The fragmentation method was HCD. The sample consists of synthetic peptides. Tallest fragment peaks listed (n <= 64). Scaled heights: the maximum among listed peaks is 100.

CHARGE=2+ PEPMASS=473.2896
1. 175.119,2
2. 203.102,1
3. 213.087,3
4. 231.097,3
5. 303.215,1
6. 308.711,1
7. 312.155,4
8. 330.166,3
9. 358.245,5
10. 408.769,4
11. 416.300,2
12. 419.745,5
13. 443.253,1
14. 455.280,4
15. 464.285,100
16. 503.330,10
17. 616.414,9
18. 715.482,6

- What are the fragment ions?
  175.119 y1; 303.215 y2; 416.300 y3; 503.330 y4; 616.414 y5; 308.711 y5++; 715.482 y6; 358.245 y6++; 408.769 y7++; 231.097 b2; 330.166 b3; 443.253 b4; 213.087 b2-H2O; 312.155 b3-H2O; 203.102 a2; 464.285 precursor-H2O++

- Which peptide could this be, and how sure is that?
  ETVLSLKR
Conf.: firm, 99%

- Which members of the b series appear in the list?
  b2, b3 and b4.